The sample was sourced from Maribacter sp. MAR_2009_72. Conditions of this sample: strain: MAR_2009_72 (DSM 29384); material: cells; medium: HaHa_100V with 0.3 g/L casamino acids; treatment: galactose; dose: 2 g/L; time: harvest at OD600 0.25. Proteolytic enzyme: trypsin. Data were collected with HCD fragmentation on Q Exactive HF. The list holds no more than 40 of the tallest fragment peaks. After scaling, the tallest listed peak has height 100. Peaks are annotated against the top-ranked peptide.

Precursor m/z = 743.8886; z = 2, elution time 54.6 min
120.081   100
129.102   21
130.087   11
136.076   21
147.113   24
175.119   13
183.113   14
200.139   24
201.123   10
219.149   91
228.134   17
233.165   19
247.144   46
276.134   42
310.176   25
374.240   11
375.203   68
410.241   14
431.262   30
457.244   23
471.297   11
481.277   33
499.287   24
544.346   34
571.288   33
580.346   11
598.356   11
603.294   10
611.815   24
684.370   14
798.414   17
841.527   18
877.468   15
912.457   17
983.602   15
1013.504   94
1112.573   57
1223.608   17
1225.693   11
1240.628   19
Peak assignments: 147.113: y_1 +K, 310.176: y_2 +Y, 457.244: y_3 +F, 571.288: y_4 +N, 684.370: y_5 +L, 798.414: y_6 +N, 912.457: y_7 +N, 1013.504: y_8 +T, 1112.573: y_9 +V, 1240.628: y_10 +Q, 247.144: b_2 +VF, 375.203: b_3 +Q, 129.102: y_1-H2O, 130.087: y_1-NH3, 1223.608: y_10-NH3, 611.815: y_10-H2O^2+, 219.149: a_2, 183.113: int. VT-H2O, 200.139: int. QV-CO, 201.123: int. VT, 228.134: int. QV, 276.134: int. FQ, 120.081: F immonium, 136.076: Y immonium
Best match: VFQVTNNLNFYK, probability 99%
Chemical formula: C70H103N17O19; Theoretical neutral mass: 1485.7616 Da; Precursor error: +0.7 ppm; Explained intensity: 75%; Bond coverage: 10 of 11